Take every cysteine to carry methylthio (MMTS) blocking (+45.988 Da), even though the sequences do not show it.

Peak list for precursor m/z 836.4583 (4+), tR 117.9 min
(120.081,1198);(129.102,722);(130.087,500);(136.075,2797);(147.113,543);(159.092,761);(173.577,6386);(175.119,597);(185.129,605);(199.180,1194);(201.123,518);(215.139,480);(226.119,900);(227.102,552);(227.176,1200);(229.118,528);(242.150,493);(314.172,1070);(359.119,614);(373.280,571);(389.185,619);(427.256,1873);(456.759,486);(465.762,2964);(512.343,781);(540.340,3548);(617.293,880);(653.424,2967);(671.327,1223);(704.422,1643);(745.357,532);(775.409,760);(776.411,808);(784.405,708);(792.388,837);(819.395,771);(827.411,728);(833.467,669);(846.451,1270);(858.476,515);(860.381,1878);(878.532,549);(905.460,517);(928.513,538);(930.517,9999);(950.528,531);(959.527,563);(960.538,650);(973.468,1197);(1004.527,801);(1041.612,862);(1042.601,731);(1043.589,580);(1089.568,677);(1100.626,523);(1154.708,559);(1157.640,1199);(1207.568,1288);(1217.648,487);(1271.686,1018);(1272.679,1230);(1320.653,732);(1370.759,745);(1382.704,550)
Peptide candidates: {"ILAELLPQYLDQDLYAIVNGGIPETTELLK": "firm, 99%"}
Chemical formula: C154H248N34O48
Bonds covered: 16 of 29
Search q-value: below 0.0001
Measured neutral mass: 3341.804 Da
Peak identities: y1-H2O (129.10) | y1-NH3 (130.09) | imm(Y) (136.08) | y1 (147.11) | int. LA (185.13) | a2 (199.18) | int. LD-CO (201.12) | int. PQ (226.12) | int. PE (227.10) | b2 (227.18) | int. LD (229.12) | int. LAE (314.17) | int. DQD (359.12) | y3 (373.28) | int. PQY (389.19) | b4 (427.26) | y8-H2O(2+) (456.76) | y8(2+) (465.76) | a5 (512.34) | b5 (540.34) | int. PQYLD (617.29) | b6 (653.42) | int. PETTEL (671.33) | y6 (704.42) | int. PQYLDQ (745.36) | y7 (833.47) | b8 (878.53) | y8 (930.52) | b9 (1041.61) | y9 (1043.59) | y10 (1100.63) | y11 (1157.64) | y12 (1271.69) | y12 13C (1272.68) | y13 (1370.76)

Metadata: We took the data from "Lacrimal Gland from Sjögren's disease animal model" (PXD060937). Sample origin: Mus musculus. Sample conditions: material: lacrimal gland; strain: NOR/LtJ (NOD-derived); health: Sjögren's disease model (dry eye); time: 38 weeks of age; extract: urea lysate, S-Trap tryptic digest. Protease for the digest: trypsin. Instrument = Orbitrap Fusion ETD; fragmentation = HCD.